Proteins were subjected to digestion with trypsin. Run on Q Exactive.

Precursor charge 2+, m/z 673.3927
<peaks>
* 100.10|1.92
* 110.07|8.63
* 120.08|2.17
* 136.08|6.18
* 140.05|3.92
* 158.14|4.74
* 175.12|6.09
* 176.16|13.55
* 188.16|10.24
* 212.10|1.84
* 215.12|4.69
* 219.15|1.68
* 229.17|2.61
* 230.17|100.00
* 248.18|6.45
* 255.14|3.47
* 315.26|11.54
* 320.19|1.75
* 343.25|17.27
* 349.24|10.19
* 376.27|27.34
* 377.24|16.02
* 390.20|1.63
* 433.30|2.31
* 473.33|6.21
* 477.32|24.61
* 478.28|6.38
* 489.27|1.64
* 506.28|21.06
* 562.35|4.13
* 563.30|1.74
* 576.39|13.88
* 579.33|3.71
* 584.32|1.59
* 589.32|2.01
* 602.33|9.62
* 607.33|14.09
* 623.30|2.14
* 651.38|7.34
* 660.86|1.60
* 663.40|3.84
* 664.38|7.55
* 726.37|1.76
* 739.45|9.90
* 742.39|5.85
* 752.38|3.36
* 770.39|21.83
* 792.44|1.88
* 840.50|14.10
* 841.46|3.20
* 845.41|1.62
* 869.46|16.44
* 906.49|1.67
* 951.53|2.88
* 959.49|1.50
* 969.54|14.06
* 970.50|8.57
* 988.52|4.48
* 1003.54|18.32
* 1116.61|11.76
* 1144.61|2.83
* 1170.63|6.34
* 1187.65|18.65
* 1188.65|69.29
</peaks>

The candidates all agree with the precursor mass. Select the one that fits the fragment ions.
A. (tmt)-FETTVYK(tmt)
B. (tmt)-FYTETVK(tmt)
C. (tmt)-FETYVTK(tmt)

Pick C, (tmt)-FETYVTK(tmt).

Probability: 0.99
Ions assigned: {"120.08": "imm F", "136.08": "imm Y", "230.17": "whole tag", "349.24": "a1", "376.27": "y1", "377.24": "b1", "477.32": "y2", "478.28": "a2", "506.28": "b2", "576.39": "y3", "579.33": "a3", "589.32": "b3-18", "607.33": "b3", "664.38": "parent-18^2", "739.45": "y4", "742.39": "a4", "752.38": "b4-18", "770.39": "b4", "840.50": "y5", "841.46": "a5", "869.46": "b5", "951.53": "y6-18", "969.54": "y6", "970.50": "b6"}